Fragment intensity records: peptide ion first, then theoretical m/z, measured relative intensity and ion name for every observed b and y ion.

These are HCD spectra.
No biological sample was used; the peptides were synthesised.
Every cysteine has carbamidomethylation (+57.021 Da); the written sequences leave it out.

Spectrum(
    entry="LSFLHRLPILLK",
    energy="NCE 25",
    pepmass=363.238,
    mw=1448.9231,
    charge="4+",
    peak_mz=[446.287, 551.877, 495.335, 539.332, 147.113, 482.790, 377.722, 260.197, 417.276, 373.281, 583.418, 434.264, 625.411, 426.805, 368.253, 595.874, 292.213, 754.436, 289.845, 1077.657, 201.123, 486.365, 964.573, 322.196, 330.559, 348.192, 696.502],
    rel=[1000, 910, 490, 290, 230, 210, 170, 160, 160, 140, 110, 100, 100, 90, 70, 60, 50, 50, 40, 40, 30, 30, 30, 20, 20, 20, 20],
    assignment=["y11(3+)", "y9(2+)", "y8(2+)", "b9(2+)", "y1", "b8(2+)", "b6(2+)", "y2", "y10(3+)", "y3", "y5", "b7(2+)", "y10(2+)", "y7(2+)", "y9(3+)", "b10(2+)", "y5(2+)", "b6", "b7(3+)", "b9", "b2", "y4", "b8", "b8(3+)", "y8(3+)", "b3", "y6"]
)

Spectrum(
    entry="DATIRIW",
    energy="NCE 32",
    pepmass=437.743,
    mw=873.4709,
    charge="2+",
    peak_mz=[688.414, 587.366, 474.282, 187.071, 205.097, 557.304, 670.388, 288.119, 318.181, 335.698, 759.451, 344.711],
    rel=[1000, 640, 470, 280, 120, 120, 80, 70, 60, 30, 30, 20],
    assignment=["y5", "y4", "y3", "b2", "y1", "b5", "b6", "b3", "y2", "b6(2+)", "y6", "y5(2+)"]
)

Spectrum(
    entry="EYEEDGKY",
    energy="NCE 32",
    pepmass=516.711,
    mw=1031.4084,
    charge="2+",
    peak_mz=[182.081, 482.225, 367.198, 740.310, 611.267, 310.176, 293.113, 452.190, 903.373, 422.156, 370.659],
    rel=[1000, 670, 610, 540, 510, 310, 210, 70, 60, 40, 20],
    assignment=["y1", "y4", "y3", "y6", "y5", "y2", "b2", "y7(2+)", "y7", "b3", "y6(2+)"]
)

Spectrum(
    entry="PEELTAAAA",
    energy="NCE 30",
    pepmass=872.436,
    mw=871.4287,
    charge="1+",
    peak_mz=[356.145, 469.229, 227.103, 712.351, 641.314, 570.277, 783.388, 161.092, 232.129, 404.214],
    rel=[1000, 490, 350, 200, 190, 160, 80, 20, 20, 20],
    assignment=["b3", "b4", "b2", "b7", "b6", "b5", "b8", "y2", "y3", "y5"]
)

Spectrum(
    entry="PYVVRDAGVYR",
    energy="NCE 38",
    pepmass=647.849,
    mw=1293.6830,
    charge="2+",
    peak_mz=[261.123, 175.119, 565.309, 360.192, 680.336, 730.388, 858.447, 957.515, 599.322, 615.361, 338.182, 494.272, 517.791, 1120.579, 459.260, 468.257, 418.722, 429.727, 801.425, 365.698, 437.251, 479.261, 935.506, 1034.574],
    rel=[1000, 830, 790, 370, 310, 250, 240, 200, 100, 100, 90, 90, 90, 80, 50, 50, 40, 40, 30, 20, 20, 20, 20, 10],
    assignment=["b2", "y1", "y5", "b3", "y6", "b6", "b8", "b9", "y10(2+)", "b5", "y2", "y4", "y9(2+)", "b10", "b4", "y8(2+)", "y7(2+)", "b8(2+)", "b7", "b6(2+)", "y3", "b9(2+)", "y8", "y9"]
)

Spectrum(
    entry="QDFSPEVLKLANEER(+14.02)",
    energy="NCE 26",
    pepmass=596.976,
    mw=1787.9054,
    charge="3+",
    peak_mz=[656.367, 773.417, 699.883, 745.384, 830.931, 632.300, 244.093, 543.319, 561.263, 437.243, 493.785, 607.841, 873.479, 318.177, 391.161, 986.563, 189.135, 447.220, 478.193],
    rel=[1000, 300, 290, 140, 130, 120, 80, 80, 80, 70, 70, 70, 60, 50, 30, 30, 20, 10, 10],
    assignment=["y11(2+)", "y13(2+)", "y12(2+)", "y6", "y14(2+)", "y5", "b2", "y9(2+)", "y4", "y7(2+)", "y8(2+)", "y10(2+)", "y7", "y2", "b3", "y8", "y1", "y3", "b4"]
)

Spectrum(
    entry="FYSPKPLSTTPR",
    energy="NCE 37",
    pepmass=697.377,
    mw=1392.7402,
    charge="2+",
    peak_mz=[771.436, 996.584, 1083.616, 311.139, 561.299, 899.531, 386.222, 450.269, 542.311, 674.383, 272.172, 398.171, 498.795, 175.119, 474.267, 373.219, 623.843, 1246.679],
    rel=[1000, 280, 170, 130, 100, 80, 70, 60, 60, 60, 40, 40, 40, 20, 20, 10, 10, 10],
    assignment=["y7", "y9", "y10", "b2", "y5", "y8", "y7(2+)", "y8(2+)", "y10(2+)", "y6", "y2", "b3", "y9(2+)", "y1", "y4", "y3", "y11(2+)", "y11"]
)

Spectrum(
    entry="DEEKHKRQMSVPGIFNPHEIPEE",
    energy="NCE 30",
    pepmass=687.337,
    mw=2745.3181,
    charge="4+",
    peak_mz=[754.036, 148.060, 791.743, 684.838, 374.156, 761.875, 818.417, 867.096, 711.022, 948.973, 891.951, 277.103, 733.364, 739.370, 1368.669, 635.304, 703.358, 850.394, 964.437, 245.077, 462.238, 591.788, 632.984, 665.335, 767.368, 824.081, 997.499, 1066.029, 1130.550, 1187.092, 526.268, 594.970],
    rel=[1000, 530, 500, 370, 340, 220, 220, 150, 140, 140, 70, 40, 40, 40, 40, 30, 30, 30, 30, 20, 20, 20, 20, 20, 20, 20, 20, 20, 20, 20, 10, 10],
    assignment=["b19(3+)", "y1", "y20(3+)", "b11(2+)", "y3", "b13(2+)", "b14(2+)", "b22(3+)", "b18(3+)", "b16(2+)", "b15(2+)", "y2", "b12(2+)", "y13(2+)", "b11", "b10(2+)", "y18(3+)", "y7", "y8", "b2", "b7(2+)", "b9(2+)", "b16(3+)", "b17(3+)", "b6", "b21(3+)", "b17(2+)", "b18(2+)", "b19(2+)", "b20(2+)", "b8(2+)", "b15(3+)"]
)

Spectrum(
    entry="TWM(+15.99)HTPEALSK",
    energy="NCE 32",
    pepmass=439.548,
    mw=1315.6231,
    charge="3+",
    peak_mz=[644.361, 234.145, 147.113, 418.266, 322.684, 745.409, 347.229, 288.134, 547.309, 515.255, 882.468, 441.738, 572.229, 286.618, 608.295, 673.276, 337.142, 435.170, 485.708, 970.409, 385.668, 899.372],
    rel=[1000, 850, 600, 410, 380, 290, 230, 200, 200, 190, 170, 140, 130, 100, 90, 70, 40, 40, 30, 30, 20, 20],
    assignment=["y6", "y2", "y1", "y4", "y6(2+)", "y7", "y3", "b2", "y5", "y9(2+)", "y8", "y8(2+)", "b4", "b4(2+)", "y10(2+)", "b5", "b5(2+)", "b3", "b8(2+)", "b8", "b6(2+)", "b7"]
)

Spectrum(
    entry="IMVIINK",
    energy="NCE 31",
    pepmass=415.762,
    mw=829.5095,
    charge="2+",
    peak_mz=[586.392, 261.156, 374.240, 717.433, 487.324, 245.132, 344.200, 147.113, 457.284, 244.166],
    rel=[1000, 790, 660, 530, 410, 380, 330, 210, 50, 20],
    assignment=["y5", "y2", "y3", "y6", "y4", "b2", "b3", "y1", "b4", "y4(2+)"]
)

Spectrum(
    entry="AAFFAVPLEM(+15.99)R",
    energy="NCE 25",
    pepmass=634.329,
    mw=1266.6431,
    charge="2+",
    peak_mz=[661.334, 831.439, 760.402, 508.255, 290.150, 607.324, 978.508, 437.218, 563.292, 143.081, 322.154, 331.171, 380.705, 489.758, 564.281, 1125.576],
    rel=[1000, 270, 240, 220, 180, 140, 130, 110, 30, 20, 20, 20, 10, 10, 10, 10],
    assignment=["y5", "y7", "y6", "b5", "b3", "b6", "y8", "b4", "y9(2+)", "b2", "y2", "y5(2+)", "y6(2+)", "y8(2+)", "y4", "y9"]
)

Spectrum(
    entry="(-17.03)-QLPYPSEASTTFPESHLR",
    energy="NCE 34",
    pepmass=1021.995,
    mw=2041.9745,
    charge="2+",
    peak_mz=[738.389, 1174.585, 322.176, 1245.622, 1558.750, 885.458, 986.505, 175.119, 512.294, 1087.553, 1374.665, 779.878, 1461.697, 288.203, 485.239, 425.262, 641.337, 582.292],
    rel=[1000, 510, 450, 450, 450, 390, 350, 340, 330, 320, 240, 230, 230, 100, 100, 80, 60, 50],
    assignment=["y6", "y10", "b3", "y11", "y14", "y7", "y8", "y1", "y4", "y9", "y12", "y14(2+)", "y13", "y2", "b4", "y3", "y5", "b5"]
)